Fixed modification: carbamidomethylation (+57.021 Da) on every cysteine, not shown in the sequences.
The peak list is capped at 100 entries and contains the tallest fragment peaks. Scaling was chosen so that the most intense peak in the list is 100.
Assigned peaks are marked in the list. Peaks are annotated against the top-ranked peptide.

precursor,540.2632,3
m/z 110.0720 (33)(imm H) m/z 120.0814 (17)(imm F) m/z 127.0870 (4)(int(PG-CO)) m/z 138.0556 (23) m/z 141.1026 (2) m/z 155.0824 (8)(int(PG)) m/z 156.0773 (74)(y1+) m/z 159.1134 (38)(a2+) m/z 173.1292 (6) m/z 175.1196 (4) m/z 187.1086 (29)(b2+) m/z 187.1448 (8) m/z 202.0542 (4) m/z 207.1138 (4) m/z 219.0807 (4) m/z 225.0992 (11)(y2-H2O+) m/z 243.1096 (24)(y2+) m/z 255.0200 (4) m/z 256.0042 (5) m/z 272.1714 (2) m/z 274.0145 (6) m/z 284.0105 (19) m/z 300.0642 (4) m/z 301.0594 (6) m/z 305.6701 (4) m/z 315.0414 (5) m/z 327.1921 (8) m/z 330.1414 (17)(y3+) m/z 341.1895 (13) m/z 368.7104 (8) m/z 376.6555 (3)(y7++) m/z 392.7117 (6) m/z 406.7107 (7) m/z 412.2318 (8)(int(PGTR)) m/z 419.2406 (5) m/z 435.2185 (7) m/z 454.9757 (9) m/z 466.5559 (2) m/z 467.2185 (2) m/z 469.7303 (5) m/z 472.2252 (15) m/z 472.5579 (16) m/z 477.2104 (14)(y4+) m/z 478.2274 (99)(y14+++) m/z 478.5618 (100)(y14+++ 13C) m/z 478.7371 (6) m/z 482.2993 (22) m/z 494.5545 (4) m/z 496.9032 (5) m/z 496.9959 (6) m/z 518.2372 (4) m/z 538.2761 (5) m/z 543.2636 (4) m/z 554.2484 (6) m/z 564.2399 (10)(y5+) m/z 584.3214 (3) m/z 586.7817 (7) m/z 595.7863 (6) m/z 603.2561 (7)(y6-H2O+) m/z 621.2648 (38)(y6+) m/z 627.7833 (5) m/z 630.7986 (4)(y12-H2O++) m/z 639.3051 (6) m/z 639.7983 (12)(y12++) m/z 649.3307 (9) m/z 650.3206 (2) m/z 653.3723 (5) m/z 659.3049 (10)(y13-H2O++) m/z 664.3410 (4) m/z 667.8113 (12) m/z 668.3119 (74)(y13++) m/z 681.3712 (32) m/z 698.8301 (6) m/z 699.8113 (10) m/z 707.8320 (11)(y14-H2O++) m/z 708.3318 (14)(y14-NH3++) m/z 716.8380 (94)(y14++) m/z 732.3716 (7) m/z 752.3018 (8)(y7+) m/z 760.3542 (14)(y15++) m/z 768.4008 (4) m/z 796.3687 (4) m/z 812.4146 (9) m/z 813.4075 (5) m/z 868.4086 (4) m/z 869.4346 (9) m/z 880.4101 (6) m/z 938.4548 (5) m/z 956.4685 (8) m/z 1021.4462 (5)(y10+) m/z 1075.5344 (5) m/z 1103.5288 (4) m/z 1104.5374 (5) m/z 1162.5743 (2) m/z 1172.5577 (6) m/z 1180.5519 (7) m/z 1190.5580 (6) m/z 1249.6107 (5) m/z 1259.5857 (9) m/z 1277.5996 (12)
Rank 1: VSPGTRPTAMGSFSSH
Probability: 99%
PTMs: none
Chemical formula: C68H107N21O23S
Backbone bonds with an ion: 12 of 15
Protein match: Basic helix-loop-helix ARNT-like protein 2 (BMAL2, Q8WYA1)
Position in protein: 29-44
Species: Homo sapiens

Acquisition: The sample was obtained from Homo sapiens. Acquired with HCD fragmentation.